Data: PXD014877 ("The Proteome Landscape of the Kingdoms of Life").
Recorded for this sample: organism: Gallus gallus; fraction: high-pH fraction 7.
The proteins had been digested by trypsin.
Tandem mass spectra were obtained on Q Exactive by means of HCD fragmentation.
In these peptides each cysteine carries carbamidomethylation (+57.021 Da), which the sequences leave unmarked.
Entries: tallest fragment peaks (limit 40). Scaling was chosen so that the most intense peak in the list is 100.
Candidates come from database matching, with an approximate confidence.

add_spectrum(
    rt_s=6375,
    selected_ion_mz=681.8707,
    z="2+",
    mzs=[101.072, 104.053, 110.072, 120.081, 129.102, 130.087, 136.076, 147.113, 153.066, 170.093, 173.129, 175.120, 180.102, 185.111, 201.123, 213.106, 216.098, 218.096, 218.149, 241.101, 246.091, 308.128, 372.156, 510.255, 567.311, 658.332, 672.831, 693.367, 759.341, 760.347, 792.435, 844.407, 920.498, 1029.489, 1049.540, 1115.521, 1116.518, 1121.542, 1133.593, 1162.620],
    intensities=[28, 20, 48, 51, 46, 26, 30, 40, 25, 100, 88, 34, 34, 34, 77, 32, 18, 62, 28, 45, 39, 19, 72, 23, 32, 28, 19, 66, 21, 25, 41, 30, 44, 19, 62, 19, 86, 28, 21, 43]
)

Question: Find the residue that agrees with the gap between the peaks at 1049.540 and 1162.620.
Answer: The step is 113.080; leucine or isoleucine (L/I) has residue mass 113.084 and matches it.

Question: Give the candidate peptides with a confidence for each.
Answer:
  TVIEQVYANGIR | secure, 99%

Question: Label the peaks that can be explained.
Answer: 175.120 -> y1; 693.367 -> y6; 792.435 -> y7; 920.498 -> y8; 1049.540 -> y9; 1162.620 -> y10; 201.123 -> b2; 173.129 -> a2; 101.072 -> immonium Q; 136.076 -> immonium Y

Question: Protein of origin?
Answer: E3 ubiquitin-protein ligase MARCHF6 (MARCHF6, O60337, Homo sapiens), residues 787 to 798 (not unique: other genes encoding it, 25).

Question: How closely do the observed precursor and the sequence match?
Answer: The computed m/z is 681.8724; the error is therefore -2.5 ppm.